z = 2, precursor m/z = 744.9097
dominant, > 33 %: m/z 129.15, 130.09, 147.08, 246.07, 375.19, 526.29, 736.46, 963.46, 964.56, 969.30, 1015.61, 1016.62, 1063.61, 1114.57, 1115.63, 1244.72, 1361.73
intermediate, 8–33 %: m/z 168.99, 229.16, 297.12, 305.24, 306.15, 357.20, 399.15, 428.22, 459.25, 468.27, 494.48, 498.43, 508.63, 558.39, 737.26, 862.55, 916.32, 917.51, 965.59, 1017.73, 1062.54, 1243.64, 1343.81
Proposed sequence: KGQIVTC[Carbamidomethyl]EVVEVK [very strong]
Modifications: carbamidomethylation on C7; Theoretical neutral mass: 1487.8018 Da; Error: +2.1 ppm; Bond coverage: 8 of 12; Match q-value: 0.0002; Species: Methylorubrum extorquens
Peak identities: {"y1-H2O": 129.15, "y1": 147.08, "b2-NH3": 168.99, "y2-NH3": 229.16, "y2": 246.07, "b3-NH3": 297.12, "y3-H2O": 357.20, "y3": 375.19, "a4": 399.15, "a5": 498.43, "b5": 526.29, "y7": 862.55, "b8": 916.32, "y8": 963.46, "b9": 1015.61, "y9": 1062.54, "b10": 1114.57, "b10 M+1": 1115.63, "b11": 1243.64}

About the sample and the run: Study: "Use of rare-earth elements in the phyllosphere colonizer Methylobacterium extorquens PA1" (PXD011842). The sample originates from Methylorubrum extorquens PA1. Protease: trypsin. Fragmentation by HCD; spectra measured on Orbitrap Fusion. Fragment m/z values are accurate only to about 0.5.